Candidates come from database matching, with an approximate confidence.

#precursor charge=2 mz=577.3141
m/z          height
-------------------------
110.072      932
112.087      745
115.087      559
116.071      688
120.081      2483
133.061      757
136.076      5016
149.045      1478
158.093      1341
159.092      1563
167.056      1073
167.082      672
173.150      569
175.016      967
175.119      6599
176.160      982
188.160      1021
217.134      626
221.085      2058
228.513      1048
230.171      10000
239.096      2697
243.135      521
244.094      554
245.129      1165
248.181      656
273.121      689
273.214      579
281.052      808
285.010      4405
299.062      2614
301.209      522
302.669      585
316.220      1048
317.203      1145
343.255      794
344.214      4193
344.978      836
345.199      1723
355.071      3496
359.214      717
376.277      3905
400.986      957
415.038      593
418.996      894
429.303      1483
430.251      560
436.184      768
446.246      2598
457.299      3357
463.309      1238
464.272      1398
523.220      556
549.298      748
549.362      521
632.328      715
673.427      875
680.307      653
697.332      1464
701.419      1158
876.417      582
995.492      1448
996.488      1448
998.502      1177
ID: [TMT6plex]-NLPFYDR
How sure: 90%
Mass error: +0.5 ppm
Bond coverage: 4 of 6
Source protein: Delta-1-pyrroline-5-carboxylate dehydrogenase, mitochondrial (PUT2, P07275)
Protein positions: 118-124
Species: Saccharomyces cerevisiae
Precursor neutral mass: 1152.614 Da
Cleavage: one end was not made by the enzyme
Ion assignments:
mz,ion
230.171,whole tag
175.119,y1
136.076,immonium Y
344.214,b1
457.299,b2
120.081,immonium F
429.303,a2
697.332,y5
158.093,y1-17
701.419,b4
316.220,a1
673.427,a4
436.184,y3-17
112.087,immonium R-17
273.121,y2-17
680.307,y5-17
523.220,int(PFYD)

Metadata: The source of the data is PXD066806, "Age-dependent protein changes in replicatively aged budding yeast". Organism(s): Saccharomyces cerevisiae. Conditions of this sample: strain: BY4743 (diploid); material: isolated nuclei. Digestion protease: trypsin. The spectra were recorded on Q Exactive.